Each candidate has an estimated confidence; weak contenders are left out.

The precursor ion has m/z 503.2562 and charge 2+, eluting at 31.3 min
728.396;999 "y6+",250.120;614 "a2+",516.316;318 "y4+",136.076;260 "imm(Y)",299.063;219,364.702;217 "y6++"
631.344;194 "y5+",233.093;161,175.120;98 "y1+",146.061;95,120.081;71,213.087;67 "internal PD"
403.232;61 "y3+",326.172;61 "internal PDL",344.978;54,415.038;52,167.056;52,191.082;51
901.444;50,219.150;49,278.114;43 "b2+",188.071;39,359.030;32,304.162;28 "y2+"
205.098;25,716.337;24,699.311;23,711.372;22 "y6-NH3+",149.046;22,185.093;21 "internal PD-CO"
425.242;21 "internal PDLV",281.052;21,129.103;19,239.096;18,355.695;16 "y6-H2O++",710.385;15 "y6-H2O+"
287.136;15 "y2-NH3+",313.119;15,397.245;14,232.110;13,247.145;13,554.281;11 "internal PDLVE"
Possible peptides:
  NYPDLVER (prob. 99%)
PTMs: none; Formula: C44H68N12O15; Calculated monoisotopic mass: 1004.4927 Da; Precursor mass error: +5.1 ppm; Matched intensity: 73%; Backbone bonds with an ion: 6 of 7; Protein: Opioid growth factor receptor (OGFR, Q9NZT2); Residues: 78-85; Observed mass: 1004.498 Da; Stretches of unproven order: N1-Y2

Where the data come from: The sample was taken from Homo sapiens. MS2 fragmentation method: HCD.